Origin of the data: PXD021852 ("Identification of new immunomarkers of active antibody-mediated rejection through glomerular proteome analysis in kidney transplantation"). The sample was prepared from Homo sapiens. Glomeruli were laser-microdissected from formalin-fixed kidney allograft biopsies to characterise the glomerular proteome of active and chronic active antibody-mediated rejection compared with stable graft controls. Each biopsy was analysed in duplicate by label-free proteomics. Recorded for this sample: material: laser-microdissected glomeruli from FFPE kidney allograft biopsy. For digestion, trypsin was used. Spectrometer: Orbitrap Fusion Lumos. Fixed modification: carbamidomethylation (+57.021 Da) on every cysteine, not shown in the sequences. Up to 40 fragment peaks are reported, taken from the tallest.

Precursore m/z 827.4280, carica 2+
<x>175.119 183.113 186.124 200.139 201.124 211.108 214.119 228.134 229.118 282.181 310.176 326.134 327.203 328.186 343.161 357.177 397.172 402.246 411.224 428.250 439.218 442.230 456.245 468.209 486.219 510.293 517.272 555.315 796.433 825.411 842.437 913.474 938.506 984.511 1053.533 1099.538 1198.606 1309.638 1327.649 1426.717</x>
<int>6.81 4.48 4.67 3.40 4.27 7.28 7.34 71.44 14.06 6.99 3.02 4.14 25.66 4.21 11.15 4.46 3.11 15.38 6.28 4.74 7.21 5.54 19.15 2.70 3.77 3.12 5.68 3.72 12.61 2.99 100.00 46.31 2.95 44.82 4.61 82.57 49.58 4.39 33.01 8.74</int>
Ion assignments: 175.12 (y1 +R); 402.25 (y3 +LN); 517.27 (y4 +D); 842.44 (y7 +PT[+27.9949]V); 913.47 (y8 +A); 984.51 (y9 +A); 1099.54 (y10 +D); 1198.61 (y11 +V); 1327.65 (y12 +E); 1426.72 (y13 +V); 228.13 (b2 +LN); 327.20 (b3 +V); 456.25 (b4 +E); 555.32 (b5 +V); 825.41 (y7-NH3); 1309.64 (y12-H2O); 211.11 (b2-NH3); 310.18 (b3-NH3); 439.22 (b4-NH3); 200.14 (a2); 428.25 (a4); 186.12 (int NV-CO); 201.12 (int VE-CO); 214.12 (int NV); 229.12 (int VE); 328.19 (int VEV); 343.16 (int NVE); 357.18 (int VDAA); 442.23 (int NVEV)
Leading candidate: LNVEVDAAPT[+27.9949]VDLNR
Conf.: 85%
Mods: formylation on T10
Formula: C70H116N20O26
Calculated mass: 1652.8370 Da
Mass error: +2.7 ppm
Matched intensity: 92%
Bonds covered: 10 of 14
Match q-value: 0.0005
From protein: Keratin, type I cuticular Ha1 (KRT31, Q15323)
Residues: 209-223
Taxon: Homo sapiens
Stretches of unproven order: L1-N2, P9-V11, L13-N14